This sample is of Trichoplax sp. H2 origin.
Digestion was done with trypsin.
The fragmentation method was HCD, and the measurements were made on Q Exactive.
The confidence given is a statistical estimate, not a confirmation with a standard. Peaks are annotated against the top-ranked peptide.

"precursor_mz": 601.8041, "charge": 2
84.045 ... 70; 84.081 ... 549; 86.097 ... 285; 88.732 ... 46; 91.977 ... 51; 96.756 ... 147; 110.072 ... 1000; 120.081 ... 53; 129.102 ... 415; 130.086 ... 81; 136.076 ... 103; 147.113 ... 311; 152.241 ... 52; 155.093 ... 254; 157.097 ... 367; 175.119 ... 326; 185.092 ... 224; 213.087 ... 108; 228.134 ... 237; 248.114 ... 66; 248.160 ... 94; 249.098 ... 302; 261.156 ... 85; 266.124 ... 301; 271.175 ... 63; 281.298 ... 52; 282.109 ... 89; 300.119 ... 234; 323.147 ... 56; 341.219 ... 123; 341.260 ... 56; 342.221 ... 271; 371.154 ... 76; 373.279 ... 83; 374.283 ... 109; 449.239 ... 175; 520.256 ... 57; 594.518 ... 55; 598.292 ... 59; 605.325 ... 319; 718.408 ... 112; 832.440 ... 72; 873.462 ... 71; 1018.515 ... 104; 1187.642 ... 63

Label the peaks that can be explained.
84.081 [imm(K-NH3)] | 129.102 [y1-H2O] | 157.097 [a2] | 605.325 [y6] | 147.113 [y1] | 86.097 [imm(L/I)] | 300.119 [b3] | 185.092 [b2] | 449.239 [y4] | 718.408 [y7] | 1018.515 [y10] | 248.160 [y2] | 282.109 [b3-H2O] | 130.086 [y1-NH3] | 371.154 [b4]

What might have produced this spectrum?
SPDANLGVSNTK
Confidence in the match: 99%

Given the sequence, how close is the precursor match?
The calculated m/z equals 601.8042; accordingly, the error equals -0.2 ppm.